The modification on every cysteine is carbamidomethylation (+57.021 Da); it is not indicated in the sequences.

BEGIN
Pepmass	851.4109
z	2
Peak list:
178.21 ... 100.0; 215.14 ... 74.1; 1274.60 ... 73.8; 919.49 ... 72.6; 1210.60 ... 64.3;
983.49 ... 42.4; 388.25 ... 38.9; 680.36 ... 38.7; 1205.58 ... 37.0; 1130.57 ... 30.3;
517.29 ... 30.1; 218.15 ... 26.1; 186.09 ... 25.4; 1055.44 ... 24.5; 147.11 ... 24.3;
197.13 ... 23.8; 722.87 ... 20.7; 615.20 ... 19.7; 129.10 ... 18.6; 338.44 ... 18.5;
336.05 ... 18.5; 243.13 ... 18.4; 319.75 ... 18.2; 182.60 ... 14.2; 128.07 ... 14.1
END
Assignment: ELGQGSFGM(ox)VYEGIAK [weak, 60%]; alternatively ELGQGSFGM(ox)VYEGLAK [weak, 40%]
Explained peaks (top candidate): 129.10 (y1-H2O), 147.11 (y1), 186.09 (int. GQ), 215.14 (a2), 218.15 (y2), 243.13 (b2), 388.25 (y4), 517.29 (y5), 680.36 (y6), 983.49 (y9), 1130.57 (y10), 1210.60 (y12-CH4SO), 1274.60 (y12)

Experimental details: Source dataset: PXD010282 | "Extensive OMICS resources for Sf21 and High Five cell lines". Species listed for the study: Spodoptera frugiperda and Trichoplusia ni. Experimental condition: strain: High Five; material: cells; extract: tryptic peptides, high pH reversed-phase prefractionated; method: MaxQuant Andromeda peak list, HCD FTMS. Protein digestion was performed with trypsin. The software merged each recognised isotope cluster into one peak at charge 1.